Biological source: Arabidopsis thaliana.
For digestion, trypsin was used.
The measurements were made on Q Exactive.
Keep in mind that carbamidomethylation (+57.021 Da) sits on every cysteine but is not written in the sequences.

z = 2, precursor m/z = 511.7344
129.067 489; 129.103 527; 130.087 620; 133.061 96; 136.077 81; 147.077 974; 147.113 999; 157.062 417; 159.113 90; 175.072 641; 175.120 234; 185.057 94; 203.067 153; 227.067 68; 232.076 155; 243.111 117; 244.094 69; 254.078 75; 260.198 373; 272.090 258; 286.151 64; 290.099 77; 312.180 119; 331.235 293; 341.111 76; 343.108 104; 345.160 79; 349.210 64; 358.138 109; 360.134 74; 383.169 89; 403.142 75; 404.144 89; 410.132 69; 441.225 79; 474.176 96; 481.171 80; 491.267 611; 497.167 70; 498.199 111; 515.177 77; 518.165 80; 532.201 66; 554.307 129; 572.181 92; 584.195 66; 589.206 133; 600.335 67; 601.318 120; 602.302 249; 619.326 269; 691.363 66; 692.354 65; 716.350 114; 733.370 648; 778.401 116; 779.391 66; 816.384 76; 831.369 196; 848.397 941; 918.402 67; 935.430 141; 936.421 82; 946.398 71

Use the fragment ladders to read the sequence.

The precursor, m/z 511.7344 with charge state 2+, has neutral mass 1021.454 Da.

y series, reading in from the C-terminus, initial value water plus a proton (19.018):
y1 147.113: +128.095 = K
y2 260.198: +113.085 = L/I
y3 331.235: +71.037 = A
y4 491.267: +160.032 = C(+57.02)
y5 619.326: +128.059 = Q
y6 733.370: +114.044 = N
y7 848.397: +115.027 = D
y8 935.430: +87.033 = S
Delta (MH+ - last y): 87.03 = S

Starting from a proton (1.007), the b series reads from the N-terminus:
b2 175.072: +174.065 = possibly S + S
b3 290.099: +115.027 = D
b4 404.144: +114.045 = N
b5 532.201: +128.057 = Q

The sequence assigned to this spectrum is SSDNQCAIK, and its computed mass is 1021.450 Da. These steps cannot tell L from I.

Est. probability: 0.99
Marked peaks: y1-H2O (129.103) | y1-NH3 (130.087) | a2 (147.077) | y1 (147.113) | b2-H2O (157.062) | b2 (175.072) | internal SD-H2O (185.057) | internal SD (203.067) | internal CA (232.076) | internal NQ (243.111) | y2 (260.198) | b3-H2O (272.090) | b3 (290.099) | y3 (331.235) | internal CAI (345.160) | internal DNQ (358.138) | internal QCA (360.134) | internal NQC (403.142) | b4 (404.144) | internal NQCA (474.176) | y4 (491.267) | b5-NH3 (515.177) | internal DNQC (518.165) | b5 (532.201) | y5-NH3 (602.302) | y5 (619.326) | y6-NH3 (716.350) | y6 (733.370) | y7-NH3 (831.369) | y7 (848.397) | y8-NH3 (918.402) | y8 (935.430)